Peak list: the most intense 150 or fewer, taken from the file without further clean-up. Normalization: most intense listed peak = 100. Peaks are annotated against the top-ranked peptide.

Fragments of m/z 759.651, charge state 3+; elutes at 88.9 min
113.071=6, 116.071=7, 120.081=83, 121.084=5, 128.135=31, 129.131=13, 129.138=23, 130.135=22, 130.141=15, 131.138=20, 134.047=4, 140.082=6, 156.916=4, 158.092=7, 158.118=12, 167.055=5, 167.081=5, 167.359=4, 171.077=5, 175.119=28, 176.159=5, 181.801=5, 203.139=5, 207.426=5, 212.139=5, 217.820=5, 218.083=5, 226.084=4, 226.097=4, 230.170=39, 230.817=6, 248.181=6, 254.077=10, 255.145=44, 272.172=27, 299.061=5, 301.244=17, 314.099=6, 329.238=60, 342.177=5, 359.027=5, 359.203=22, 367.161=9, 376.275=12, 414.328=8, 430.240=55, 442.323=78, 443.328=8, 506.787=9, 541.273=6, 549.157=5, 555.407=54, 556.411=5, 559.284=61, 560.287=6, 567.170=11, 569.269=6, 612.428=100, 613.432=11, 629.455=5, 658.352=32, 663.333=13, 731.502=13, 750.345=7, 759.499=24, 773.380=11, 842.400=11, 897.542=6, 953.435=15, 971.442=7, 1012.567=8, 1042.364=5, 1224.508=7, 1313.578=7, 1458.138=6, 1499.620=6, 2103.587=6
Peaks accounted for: immonium F 120.081 | immonium F iso1 121.084 | tag reporter 128.135 | tag reporter 129.131 | tag reporter 129.138 | tag reporter 130.135 | tag reporter 130.141 | tag reporter 131.138 | y(1)-NH3 158.092 | y(1) 175.119 | intact tag 230.170 | y(2)-NH3 255.145 | y(2) 272.172 | a(1) 301.244 | b(1) 329.238 | y(3)-NH3 342.177 | y(3) 359.203 | a(2) 414.328 | y(4) 430.240 | b(2) 442.323 | b(2) iso1 443.328 | y(5)-H2O 541.273 | b(3) 555.407 | b(3) iso1 556.411 | y(5) 559.284 | y(5) iso1 560.287 | b(4) 612.428 | b(4) iso1 613.432 | y(6) 658.352 | y(7) 773.380 | y(8)-H3PO4 842.400 | y(9)-H3PO4 971.442
Leading candidate: [+229.1629]-VLLGFS[+79.9663]S[+79.9663]DES[+79.9663]DVEASPR
Match confidence: near certain, 98%
Modified residues: a TMT 6/10/11-plex tag on the N-terminus, phosphorylation on S6, phosphorylation on S7 and phosphorylation on S10; Formula: C85[13C]4H145N21[15N]O41P3; Calculated mass: 2275.9255 Da; Matched intensity: 74%; Protein: Inner nuclear membrane protein Man1 (LEMD3, Q9Y2U8); Protein's organism: Homo sapiens; Stretches of unproven order: F5-S10

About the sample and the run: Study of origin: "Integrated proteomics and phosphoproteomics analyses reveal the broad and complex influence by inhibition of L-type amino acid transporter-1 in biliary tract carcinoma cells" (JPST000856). Organism: Homo sapiens. Experimental condition: strain: KKU-213; material: biliary tract cancer cells; extract: IMAC phosphopeptide enrichment. The protease used was trypsin. Mass spectrometer used: Q Exactive.